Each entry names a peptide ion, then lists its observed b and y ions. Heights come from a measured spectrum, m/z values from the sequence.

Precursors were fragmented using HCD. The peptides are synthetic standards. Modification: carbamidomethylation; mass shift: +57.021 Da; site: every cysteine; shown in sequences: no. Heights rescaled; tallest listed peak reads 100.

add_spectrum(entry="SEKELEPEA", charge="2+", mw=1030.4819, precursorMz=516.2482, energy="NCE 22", mz_values=[217.082, 219.098, 316.150, 345.177, 358.677, 407.203, 445.193, 471.724, 474.219, 587.304, 687.320, 716.346, 813.399, 815.415, 942.441], intensity_values=[11, 4, 84, 2, 1, 20, 9, 34, 3, 17, 1, 100, 4, 14, 8], ann=["b2", "y2", "y3", "b3", "b6++", "b7++", "y4", "b8++", "b4", "b5", "y6", "b6", "b7", "y7", "b8"])

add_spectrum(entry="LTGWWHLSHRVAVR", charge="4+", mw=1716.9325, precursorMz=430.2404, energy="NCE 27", mz_values=[175.119, 215.139, 345.224, 358.881, 369.230, 412.746, 420.907, 444.293, 469.288, 482.934, 501.941, 535.623, 537.818, 630.857, 723.897, 752.408, 781.378], intensity_values=[10, 12, 2, 9, 2, 19, 17, 3, 30, 17, 86, 100, 83, 79, 9, 4, 2], ann=["y1", "b2", "y3", "y9+++", "y6++", "y7++", "y10+++", "y4", "y8++", "y11+++", "y12+++", "y13+++", "y9++", "y10++", "y11++", "y12++", "b6"])

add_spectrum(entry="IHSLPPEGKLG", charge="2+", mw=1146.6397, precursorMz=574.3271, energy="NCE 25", mz_values=[189.123, 251.150, 317.218, 338.182, 374.240, 451.266, 480.269, 517.785, 536.811, 548.319, 600.335, 697.388, 774.414, 810.472, 831.436, 897.504, 959.531], intensity_values=[4, 63, 3, 20, 7, 28, 12, 35, 26, 3, 5, 100, 11, 13, 9, 69, 6], ann=["y2", "b2", "y3", "b3", "y4", "b4", "b9++", "y10++", "b10++", "b5", "y6", "y7", "b7", "y8", "b8", "y9", "b9"])

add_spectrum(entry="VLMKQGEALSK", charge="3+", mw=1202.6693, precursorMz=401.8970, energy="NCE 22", mz_values=[147.113, 209.637, 213.160, 234.145, 347.229, 393.713, 418.266, 430.745, 496.266, 552.808, 604.330, 732.389, 860.484], intensity_values=[4, 1, 15, 4, 2, 1, 4, 12, 100, 60, 8, 12, 4], ann=["y1", "y4++", "b2", "y2", "y3", "b7++", "y4", "y8++", "y9++", "y10++", "y6", "y7", "y8"])